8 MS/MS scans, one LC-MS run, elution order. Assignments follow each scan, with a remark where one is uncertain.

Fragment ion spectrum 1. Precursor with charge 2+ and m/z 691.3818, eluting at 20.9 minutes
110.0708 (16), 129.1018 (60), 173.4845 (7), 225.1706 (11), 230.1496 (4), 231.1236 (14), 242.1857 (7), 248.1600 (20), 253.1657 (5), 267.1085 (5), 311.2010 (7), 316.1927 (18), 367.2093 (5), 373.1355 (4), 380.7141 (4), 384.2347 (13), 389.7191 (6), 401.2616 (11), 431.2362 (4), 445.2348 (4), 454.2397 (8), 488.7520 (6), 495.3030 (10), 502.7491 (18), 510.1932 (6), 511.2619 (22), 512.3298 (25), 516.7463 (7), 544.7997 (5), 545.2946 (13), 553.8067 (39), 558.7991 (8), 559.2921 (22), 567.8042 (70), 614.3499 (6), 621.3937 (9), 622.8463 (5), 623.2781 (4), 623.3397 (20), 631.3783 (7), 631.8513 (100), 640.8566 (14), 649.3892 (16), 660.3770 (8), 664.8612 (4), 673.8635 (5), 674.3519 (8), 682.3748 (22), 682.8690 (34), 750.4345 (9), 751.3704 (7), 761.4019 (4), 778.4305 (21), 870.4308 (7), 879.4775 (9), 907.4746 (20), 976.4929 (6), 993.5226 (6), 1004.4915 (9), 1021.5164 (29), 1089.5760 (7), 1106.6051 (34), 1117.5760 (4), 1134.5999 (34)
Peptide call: RLNKHEENLKT
Confidence: confident
Peak assignments: 110.0708 is immonium H | 230.1496 is y2-H2O+ | 242.1857 is int LK | 248.1600 is y2+ | 253.1657 is b2-NH3+ | 267.1085 is int HE | 316.1927 is b5-H2O++ | 367.2093 is b3-NH3+ | 373.1355 is int EEN | 380.7141 is b6-H2O++ | 384.2347 is b3+ | 389.7191 is b6++ | 445.2348 is b7-H2O++ | 454.2397 is b7++ | 495.3030 is b4-NH3+ | 502.7491 is b8-NH3++ | 510.1932 is int HEEN | 511.2619 is b8++ | 512.3298 is b4+ | 558.7991 is b9-H2O++ | 559.2921 is b9-NH3++ | 567.8042 is b9++ | 621.3937 is a5+ | 622.8463 is b10-H2O++ | 623.3397 is b10-NH3++ | 631.3783 is b5-H2O+ | 631.8513 is b10++ | 649.3892 is b5+ | 682.3748 is parent-H2O++ | 682.8690 is parent-NH3++ | 750.4345 is a6+ | 761.4019 is b6-NH3+ | 778.4305 is b6+ | 870.4308 is y7+ | 879.4775 is a7+ | 907.4746 is b7+ | 993.5226 is a8+ | 1004.4915 is b8-NH3+ | 1021.5164 is b8+ | 1106.6051 is a9+ | 1117.5760 is b9-NH3+ | 1134.5999 is b9+

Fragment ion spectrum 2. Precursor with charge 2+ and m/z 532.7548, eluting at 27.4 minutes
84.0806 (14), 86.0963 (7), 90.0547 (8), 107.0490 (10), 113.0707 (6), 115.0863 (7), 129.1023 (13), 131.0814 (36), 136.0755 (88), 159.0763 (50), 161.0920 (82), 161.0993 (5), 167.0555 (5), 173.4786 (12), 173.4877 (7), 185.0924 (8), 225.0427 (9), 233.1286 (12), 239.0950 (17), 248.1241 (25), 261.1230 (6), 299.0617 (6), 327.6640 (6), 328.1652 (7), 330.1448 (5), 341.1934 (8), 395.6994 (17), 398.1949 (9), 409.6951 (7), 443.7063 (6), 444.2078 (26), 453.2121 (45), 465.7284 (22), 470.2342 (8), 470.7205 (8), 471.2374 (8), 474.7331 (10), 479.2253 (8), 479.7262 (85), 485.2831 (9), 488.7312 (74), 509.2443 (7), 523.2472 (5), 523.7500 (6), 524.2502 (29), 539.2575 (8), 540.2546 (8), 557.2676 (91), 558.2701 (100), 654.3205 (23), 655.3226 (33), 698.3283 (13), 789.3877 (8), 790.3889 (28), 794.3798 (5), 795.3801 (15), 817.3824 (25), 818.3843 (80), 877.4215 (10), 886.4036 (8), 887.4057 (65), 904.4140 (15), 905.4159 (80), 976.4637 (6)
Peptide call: SPRTDPYSAA
Confidence: confident
Peak assignments: 90.0547 is y1+ | 131.0814 is int SA-CO | 136.0755 is immonium Y | 159.0763 is int SA | 161.0920 is y2+ | 185.0924 is b2+ | 233.1286 is int PY-CO | 248.1241 is y3+ | 261.1230 is int PY | 327.6640 is b6++ | 341.1934 is b3+ | 443.7063 is b8-H2O++ | 470.2342 is int PRTD | 479.2253 is b9-H2O++ | 523.7500 is parent-H2O++ | 539.2575 is b5-H2O+ | 557.2676 is b5+ | 654.3205 is b6+ | 789.3877 is a7+ | 817.3824 is b7+ | 886.4036 is b8-H2O+ | 904.4140 is b8+

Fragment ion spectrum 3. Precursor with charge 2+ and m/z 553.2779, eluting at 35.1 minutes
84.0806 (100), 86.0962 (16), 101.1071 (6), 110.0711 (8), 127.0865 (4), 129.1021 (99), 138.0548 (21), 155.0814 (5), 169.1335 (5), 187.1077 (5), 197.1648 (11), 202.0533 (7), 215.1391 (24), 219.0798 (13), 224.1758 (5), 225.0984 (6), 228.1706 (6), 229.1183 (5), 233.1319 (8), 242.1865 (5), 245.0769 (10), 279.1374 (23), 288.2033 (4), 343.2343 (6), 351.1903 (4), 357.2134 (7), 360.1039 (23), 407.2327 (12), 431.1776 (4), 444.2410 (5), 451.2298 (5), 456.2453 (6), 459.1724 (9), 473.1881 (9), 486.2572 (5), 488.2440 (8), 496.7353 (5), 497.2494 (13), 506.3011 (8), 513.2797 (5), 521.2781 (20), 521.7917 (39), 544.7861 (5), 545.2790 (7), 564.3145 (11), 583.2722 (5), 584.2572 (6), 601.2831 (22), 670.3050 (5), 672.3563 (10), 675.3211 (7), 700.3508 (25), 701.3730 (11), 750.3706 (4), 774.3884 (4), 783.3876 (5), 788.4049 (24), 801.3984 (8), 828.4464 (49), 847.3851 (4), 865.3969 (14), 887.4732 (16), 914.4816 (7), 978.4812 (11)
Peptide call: AM[+15.9949]VSHFERL
Confidence: fairly confident
Peak assignments: 86.0962 is immonium L/I | 110.0711 is immonium H | 155.0814 is b2-CH4SO+ | 219.0798 is b2+ | 288.2033 is y2+ | 351.1903 is y5++ | 444.2410 is y7++ | 521.2781 is parent-CH4SO++ | 564.3145 is y4+ | 701.3730 is y5+ | 788.4049 is y6+ | 887.4732 is y7+
Likely interfering peptide: KLDEDVKM[+15.9949]I (2+, m/z 553.79): 242.1865 is b2+ | 279.1374 is y2+ | 357.2134 is b3+ | 407.2327 is y3+ | 486.2572 is b4+ | 506.3011 is y4+ | 601.2831 is b5+ | 700.3508 is b6+ | 750.3706 is y6+ | 828.4464 is b7+ | 865.3969 is y7+ | 978.4812 is y8+

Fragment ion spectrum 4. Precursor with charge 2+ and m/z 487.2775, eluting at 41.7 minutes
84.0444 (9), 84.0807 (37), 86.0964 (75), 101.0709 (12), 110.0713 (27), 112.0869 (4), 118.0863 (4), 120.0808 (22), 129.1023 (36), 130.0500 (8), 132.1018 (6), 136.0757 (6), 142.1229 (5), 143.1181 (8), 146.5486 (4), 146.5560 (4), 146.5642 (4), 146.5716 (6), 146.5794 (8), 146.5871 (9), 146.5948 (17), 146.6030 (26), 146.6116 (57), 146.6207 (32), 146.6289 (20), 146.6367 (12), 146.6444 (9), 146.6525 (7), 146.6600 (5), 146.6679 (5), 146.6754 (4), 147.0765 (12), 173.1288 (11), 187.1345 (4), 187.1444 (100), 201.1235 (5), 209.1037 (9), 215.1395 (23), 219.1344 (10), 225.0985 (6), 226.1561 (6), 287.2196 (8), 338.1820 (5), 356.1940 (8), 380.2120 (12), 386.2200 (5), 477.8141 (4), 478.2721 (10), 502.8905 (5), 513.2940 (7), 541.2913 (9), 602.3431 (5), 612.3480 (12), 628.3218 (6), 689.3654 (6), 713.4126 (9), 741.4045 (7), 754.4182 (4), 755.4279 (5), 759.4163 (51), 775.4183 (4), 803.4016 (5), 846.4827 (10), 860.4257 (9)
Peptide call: TIFGKAHSL
Confidence: confident
Peak assignments: 84.0807 is immonium K-NH3 | 86.0964 is immonium L/I | 110.0713 is immonium H | 120.0808 is immonium F | 132.1018 is y1+ | 187.1444 is a2+ | 201.1235 is y2-H2O+ | 209.1037 is int AH | 215.1395 is b2+ | 219.1344 is y2+ | 225.0985 is int HS | 338.1820 is y3-H2O+ | 356.1940 is y3+ | 380.2120 is y7++ | 478.2721 is parent-H2O++ | 612.3480 is y6+ | 741.4045 is y7-H2O+ | 755.4279 is b7+ | 759.4163 is y7+

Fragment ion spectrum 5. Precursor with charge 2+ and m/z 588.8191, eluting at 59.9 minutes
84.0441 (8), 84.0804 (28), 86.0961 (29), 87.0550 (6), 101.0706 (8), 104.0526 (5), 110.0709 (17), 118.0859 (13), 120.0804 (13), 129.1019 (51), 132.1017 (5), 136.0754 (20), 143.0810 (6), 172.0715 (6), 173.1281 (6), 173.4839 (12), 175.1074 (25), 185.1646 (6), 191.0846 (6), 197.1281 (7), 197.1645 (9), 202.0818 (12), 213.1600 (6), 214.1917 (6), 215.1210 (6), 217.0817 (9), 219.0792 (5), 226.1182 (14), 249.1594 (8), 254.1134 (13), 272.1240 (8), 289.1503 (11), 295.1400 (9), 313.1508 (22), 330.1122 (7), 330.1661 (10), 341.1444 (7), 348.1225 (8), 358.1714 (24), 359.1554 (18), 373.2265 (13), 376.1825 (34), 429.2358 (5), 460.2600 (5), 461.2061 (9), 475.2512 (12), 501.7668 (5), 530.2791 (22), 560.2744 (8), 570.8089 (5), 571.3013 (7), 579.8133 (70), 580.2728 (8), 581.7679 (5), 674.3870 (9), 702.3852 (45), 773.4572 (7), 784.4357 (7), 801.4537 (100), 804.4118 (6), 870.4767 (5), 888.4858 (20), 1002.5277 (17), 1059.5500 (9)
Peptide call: KLMSELVSNGV
Confidence: tentative
Also possible: KIMSELVSNGV, tentative
Peak assignments (best match): 84.0441 is immonium E-H2O | 84.0804 is immonium K-NH3 | 86.0961 is immonium L/I | 87.0550 is immonium N | 104.0526 is immonium M | 118.0859 is y1+ | 172.0715 is int NG | 175.1074 is y2+ | 185.1646 is int LV-CO | 191.0846 is int MS-CO | 202.0818 is int SN | 213.1600 is int LV | 214.1917 is a2+ | 217.0817 is int SE | 219.0792 is int MS | 272.1240 is y3-NH3+ | 289.1503 is y3+ | 330.1122 is int MSE-H2O | 330.1661 is int SEL | 348.1225 is int MSE | 358.1714 is y4-H2O+ | 359.1554 is y4-NH3+ | 373.2265 is b3+ | 376.1825 is y4+ | 429.2358 is int SELV | 460.2600 is b4+ | 461.2061 is int LMSE | 475.2512 is y5+ | 501.7668 is b9++ | 530.2791 is b10++ | 579.8133 is parent-H2O++ | 674.3870 is a6+ | 702.3852 is b6+ | 773.4572 is a7+ | 801.4537 is b7+ | 804.4118 is y8+ | 870.4767 is b8-H2O+ | 888.4858 is b8+ | 1002.5277 is b9+ | 1059.5500 is b10+

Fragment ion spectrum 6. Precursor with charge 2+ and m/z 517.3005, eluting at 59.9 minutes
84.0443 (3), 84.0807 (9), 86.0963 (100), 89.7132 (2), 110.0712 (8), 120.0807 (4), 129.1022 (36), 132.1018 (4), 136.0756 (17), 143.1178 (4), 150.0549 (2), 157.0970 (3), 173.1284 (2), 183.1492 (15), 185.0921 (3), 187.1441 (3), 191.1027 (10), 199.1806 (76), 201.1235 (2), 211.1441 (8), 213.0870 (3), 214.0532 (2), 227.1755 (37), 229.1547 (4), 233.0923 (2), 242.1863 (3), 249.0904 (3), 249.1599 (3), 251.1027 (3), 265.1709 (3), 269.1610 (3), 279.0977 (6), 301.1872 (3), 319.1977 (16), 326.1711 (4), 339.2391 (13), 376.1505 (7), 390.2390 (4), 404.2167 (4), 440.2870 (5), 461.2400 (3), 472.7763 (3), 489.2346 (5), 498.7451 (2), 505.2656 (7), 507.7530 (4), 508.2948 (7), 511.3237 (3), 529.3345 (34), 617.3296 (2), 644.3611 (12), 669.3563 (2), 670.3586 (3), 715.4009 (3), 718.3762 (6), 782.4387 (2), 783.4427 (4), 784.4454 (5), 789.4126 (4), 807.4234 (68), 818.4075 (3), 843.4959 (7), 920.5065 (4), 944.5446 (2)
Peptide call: LIYDPIKTA
Confidence: confident
Peak assignments: 84.0807 is immonium K-NH3 | 86.0963 is immonium L/I | 136.0756 is immonium Y | 183.1492 is int PI-CO | 185.0921 is int DP-CO | 191.1027 is y2+ | 199.1806 is a2+ | 211.1441 is int PI | 213.0870 is int DP | 227.1755 is b2+ | 242.1863 is int IK | 251.1027 is int YD-CO | 265.1709 is y5++ | 279.0977 is int YD | 301.1872 is y3-H2O+ | 319.1977 is y3+ | 326.1711 is int DPI | 339.2391 is int PIK | 376.1505 is int YDP | 390.2390 is b3+ | 404.2167 is y7++ | 440.2870 is int PIKT | 472.7763 is b8++ | 489.2346 is int IYDP | 505.2656 is b4+ | 508.2948 is parent-H2O++ | 511.3237 is y5-H2O+ | 529.3345 is y5+ | 644.3611 is y6+ | 715.4009 is b6+ | 789.4126 is y7-H2O+ | 807.4234 is y7+ | 843.4959 is b7+ | 920.5065 is y8+ | 944.5446 is b8+

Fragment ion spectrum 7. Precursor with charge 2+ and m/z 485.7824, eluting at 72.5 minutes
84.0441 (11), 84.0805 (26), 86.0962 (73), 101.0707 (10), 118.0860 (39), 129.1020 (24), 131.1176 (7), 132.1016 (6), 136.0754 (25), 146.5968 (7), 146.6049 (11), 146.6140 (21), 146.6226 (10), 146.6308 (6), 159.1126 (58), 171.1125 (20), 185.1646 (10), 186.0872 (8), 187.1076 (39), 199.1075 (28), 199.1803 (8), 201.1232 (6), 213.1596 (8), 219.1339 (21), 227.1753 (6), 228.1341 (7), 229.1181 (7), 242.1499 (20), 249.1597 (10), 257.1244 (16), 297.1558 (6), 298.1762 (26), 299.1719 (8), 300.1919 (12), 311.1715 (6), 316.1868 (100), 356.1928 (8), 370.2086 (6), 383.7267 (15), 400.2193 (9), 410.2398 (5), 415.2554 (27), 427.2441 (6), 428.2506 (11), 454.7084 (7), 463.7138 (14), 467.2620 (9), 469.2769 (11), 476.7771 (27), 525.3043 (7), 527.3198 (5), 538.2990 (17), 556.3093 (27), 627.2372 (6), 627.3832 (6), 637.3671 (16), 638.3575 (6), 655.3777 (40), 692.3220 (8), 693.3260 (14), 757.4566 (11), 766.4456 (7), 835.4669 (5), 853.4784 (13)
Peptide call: SVLQGAVPTV
Confidence: confident
Peak assignments: 84.0441 is immonium Q-NH3 | 86.0962 is immonium L/I | 101.0707 is immonium Q | 118.0860 is y1+ | 159.1126 is a2+ | 171.1125 is int AV | 185.1646 is int VL-CO | 186.0872 is int QG | 187.1076 is b2+ | 199.1075 is int PT | 201.1232 is y2-H2O+ | 213.1596 is int VL | 219.1339 is y2+ | 228.1341 is int GAV | 242.1499 is int LQ | 257.1244 is int QGA | 298.1762 is y3-H2O+ | 299.1719 is int LQG | 300.1919 is b3+ | 316.1868 is y3+ | 356.1928 is int QGAV | 370.2086 is int LQGA | 410.2398 is b4-H2O+ | 415.2554 is y4+ | 428.2506 is b4+ | 467.2620 is b5-H2O+ | 476.7771 is parent-H2O++ | 525.3043 is y6-H2O+ | 538.2990 is b6-H2O+ | 556.3093 is b6+ | 627.3832 is a7+ | 637.3671 is b7-H2O+ | 638.3575 is b7-NH3+ | 655.3777 is b7+ | 766.4456 is y8-H2O+ | 835.4669 is b9-H2O+ | 853.4784 is b9+

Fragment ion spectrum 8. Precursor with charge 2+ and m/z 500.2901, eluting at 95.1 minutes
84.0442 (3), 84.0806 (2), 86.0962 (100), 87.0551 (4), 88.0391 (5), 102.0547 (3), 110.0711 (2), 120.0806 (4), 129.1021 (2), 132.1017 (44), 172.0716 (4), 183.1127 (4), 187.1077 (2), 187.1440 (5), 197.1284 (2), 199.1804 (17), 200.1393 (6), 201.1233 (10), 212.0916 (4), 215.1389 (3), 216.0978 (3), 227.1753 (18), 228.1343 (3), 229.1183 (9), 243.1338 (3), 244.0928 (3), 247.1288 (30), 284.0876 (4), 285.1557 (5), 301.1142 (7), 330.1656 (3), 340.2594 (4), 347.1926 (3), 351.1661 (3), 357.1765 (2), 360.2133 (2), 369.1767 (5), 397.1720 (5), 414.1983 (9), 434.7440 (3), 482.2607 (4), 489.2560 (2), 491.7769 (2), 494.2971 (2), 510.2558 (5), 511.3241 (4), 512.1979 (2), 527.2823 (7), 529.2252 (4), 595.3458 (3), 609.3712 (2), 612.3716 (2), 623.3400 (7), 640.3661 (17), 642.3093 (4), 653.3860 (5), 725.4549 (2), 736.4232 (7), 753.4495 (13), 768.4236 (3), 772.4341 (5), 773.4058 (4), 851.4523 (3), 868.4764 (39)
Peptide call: ILIGNELDL
Confidence: confident
Peak assignments: 84.0442 is immonium E-H2O | 86.0962 is immonium L/I | 87.0551 is immonium N | 88.0391 is immonium D | 102.0547 is immonium E | 132.1017 is y1+ | 172.0716 is int GN | 199.1804 is a2+ | 215.1389 is int EL-CO | 216.0978 is int NE-CO | 227.1753 is b2+ | 229.1183 is y2-H2O+ | 243.1338 is int EL | 244.0928 is int NE | 247.1288 is y2+ | 285.1557 is int IGN | 301.1142 is int GNE | 340.2594 is b3+ | 357.1765 is int NEL | 360.2133 is y3+ | 414.1983 is int IGNE | 489.2560 is y4+ | 491.7769 is parent-NH3++ | 494.2971 is b5-NH3+ | 511.3241 is b5+ | 612.3716 is a6+ | 623.3400 is b6-NH3+ | 640.3661 is b6+ | 642.3093 is y6-H2O+ | 725.4549 is a7+ | 736.4232 is b7-NH3+ | 753.4495 is b7+ | 773.4058 is y7+ | 851.4523 is b8-NH3+ | 868.4764 is b8+

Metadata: Organism(s): Homo sapiens. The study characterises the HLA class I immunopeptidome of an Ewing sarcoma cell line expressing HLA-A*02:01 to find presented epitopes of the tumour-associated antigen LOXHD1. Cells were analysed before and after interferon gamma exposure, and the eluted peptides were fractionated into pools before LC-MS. The samples were not digested with a protease. Spectra were recorded on Orbitrap Fusion using HCD fragmentation.